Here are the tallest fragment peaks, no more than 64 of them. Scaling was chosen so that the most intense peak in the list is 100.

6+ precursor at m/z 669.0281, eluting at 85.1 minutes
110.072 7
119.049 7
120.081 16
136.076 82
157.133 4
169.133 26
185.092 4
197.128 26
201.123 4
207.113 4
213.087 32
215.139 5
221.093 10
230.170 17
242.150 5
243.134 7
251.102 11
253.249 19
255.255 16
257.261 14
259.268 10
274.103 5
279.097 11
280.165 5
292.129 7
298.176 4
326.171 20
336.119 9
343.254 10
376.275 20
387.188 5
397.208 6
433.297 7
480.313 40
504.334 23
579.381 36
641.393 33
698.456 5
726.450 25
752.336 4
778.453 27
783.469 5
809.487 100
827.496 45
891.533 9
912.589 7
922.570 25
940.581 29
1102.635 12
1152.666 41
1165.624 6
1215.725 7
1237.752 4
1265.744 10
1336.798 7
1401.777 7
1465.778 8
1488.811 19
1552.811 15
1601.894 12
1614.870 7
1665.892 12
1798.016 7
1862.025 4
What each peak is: b5-18 at 809.487; immonium Y at 136.076; b5 at 827.496; b8 at 1152.666; b2 at 480.313; b3 at 579.381; y3 at 641.393; int(PD) at 213.087; b6 at 940.581; y4 at 778.453; int(PV-28) at 169.133; int(PV) at 197.128; b6-18 at 922.570; b4 at 726.450; y2 at 504.334; y1 at 376.275; int(LPD) at 326.171; y11-64 at 1488.811; whole tag at 230.170; immonium F at 120.081; y11 at 1552.811; y7-64 at 1102.635; y12 at 1665.892; y12-64 at 1601.894; int(YD) at 279.097; int(YD-28) at 251.102; b9 at 1265.744; b1 at 343.254; int(YG) at 221.093; int(DYG) at 336.119; y5 at 891.533; y10 at 1465.778; y10-64 at 1401.777; immonium H at 110.072; a6 at 912.589; y14-64 at 1798.016; int(LE) at 243.134; b12 at 1614.870; int(YGA) at 292.129; int(PDLA) at 397.208; a4 at 698.456; int(SGE) at 274.103; int(QI) at 242.150; int(ISGE) at 387.188; int(TL) at 215.139; a9 at 1237.752; int(PD-28) at 185.092; y14 at 1862.025; int(IS) at 201.123
Proposed sequence: (tmt)-LHVFTLPDLAYDYGALEPVISGEIM(ox)QIHHQK(tmt) - almost certain, 99%
Modified residues: a TMT 6/10/11-plex tag on the N-terminus, oxidation on M25 and a TMT 6/10/11-plex tag on K31; Theoretical neutral mass: 4008.1225 Da; Error: +0.6 ppm; Backbone bonds with an ion: 18 of 30; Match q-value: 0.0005; Termini: one end was not made by the enzyme; Order not fixed by the main ion series: P7-D8, A10-D12, Y13-E17, P18-V19, G22-Q26

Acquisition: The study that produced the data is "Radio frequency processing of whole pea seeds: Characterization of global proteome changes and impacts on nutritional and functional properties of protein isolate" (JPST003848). The sample originates from Lathyrus oleraceus subsp. oleraceus. Conditions of this sample: material: seed protein isolate. Protein cleavage by trypsin. Spectra from Q Exactive.